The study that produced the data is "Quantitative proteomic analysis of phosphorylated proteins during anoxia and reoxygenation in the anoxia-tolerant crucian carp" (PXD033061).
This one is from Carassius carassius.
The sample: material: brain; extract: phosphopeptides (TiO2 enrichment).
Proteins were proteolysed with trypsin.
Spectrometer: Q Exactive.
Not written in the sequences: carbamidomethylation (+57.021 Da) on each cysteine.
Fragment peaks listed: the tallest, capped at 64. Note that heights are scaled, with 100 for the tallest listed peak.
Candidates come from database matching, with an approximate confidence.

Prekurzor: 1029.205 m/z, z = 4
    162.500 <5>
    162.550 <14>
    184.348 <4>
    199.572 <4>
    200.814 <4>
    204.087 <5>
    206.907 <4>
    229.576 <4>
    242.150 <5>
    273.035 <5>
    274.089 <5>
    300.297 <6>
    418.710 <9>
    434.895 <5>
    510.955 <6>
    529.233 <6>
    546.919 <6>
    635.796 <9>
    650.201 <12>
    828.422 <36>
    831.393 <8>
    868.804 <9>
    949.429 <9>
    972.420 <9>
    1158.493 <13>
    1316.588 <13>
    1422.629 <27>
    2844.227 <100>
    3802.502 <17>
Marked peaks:
  2844.227 y25
  1422.629 y25++
  972.420 b8
  242.150 internal AAV
Hits:
#1 MYQFSVSEGAAVGT[Phospho]PIGRVIATDADM[Oxidation]GENTDMS[Phospho]YLIK: 10%
#2 MYQFSVSEGAAVGT[Phospho]PIGRVIATDADM[Oxidation]GENT[Phospho]DMSYLIK: 5%
#3 MYQFSVSEGAAVGT[Phospho]PIGRVIATDADM[Oxidation]GENTDMSY[Phospho]LIK: 5%
#4 MYQFSVSEGAAVGT[Phospho]PIGRVIAT[Phospho]DADMGENTDM[Oxidation]SYLIK: 5%
#5 none of these: 75%
Observed mass: 4112.791 Da